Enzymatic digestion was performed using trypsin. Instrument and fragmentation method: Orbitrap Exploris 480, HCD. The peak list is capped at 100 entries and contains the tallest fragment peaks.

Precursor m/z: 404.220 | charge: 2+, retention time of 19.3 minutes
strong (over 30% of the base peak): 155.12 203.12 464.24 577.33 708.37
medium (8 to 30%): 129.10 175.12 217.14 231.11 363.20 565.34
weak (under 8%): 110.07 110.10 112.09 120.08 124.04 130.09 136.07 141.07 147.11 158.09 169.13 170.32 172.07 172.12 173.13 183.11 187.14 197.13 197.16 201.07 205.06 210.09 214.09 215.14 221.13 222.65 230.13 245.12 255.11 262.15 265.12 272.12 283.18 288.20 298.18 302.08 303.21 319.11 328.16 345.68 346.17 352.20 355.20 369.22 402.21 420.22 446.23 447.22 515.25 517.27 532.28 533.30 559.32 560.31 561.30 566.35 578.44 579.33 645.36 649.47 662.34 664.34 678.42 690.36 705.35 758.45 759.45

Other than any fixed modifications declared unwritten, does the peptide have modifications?
No, nothing to report.

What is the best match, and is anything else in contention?
VMITTSR - 0.99

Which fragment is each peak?
175.12 y(1), 262.15 y(2), 363.20 y(3), 464.24 y(4), 577.33 y(5), 708.37 y(6), 231.11 b(2), 158.09 y(1)-NH3, 245.12 y(2)-NH3, 346.17 y(3)-NH3, 446.23 y(4)-H2O, 447.22 y(4)-NH3, 559.32 y(5)-H2O, 690.36 y(6)-H2O, 345.68 y(6)-H2O++, 203.12 a(2), 187.14 int IT-CO, 197.13 int IT-H2O, 215.14 int IT, 112.09 R-NH3 immonium

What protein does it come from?
U3 small nucleolar ribonucleoprotein protein IMP4 (IMP4, Q96G21), residues 85 to 91.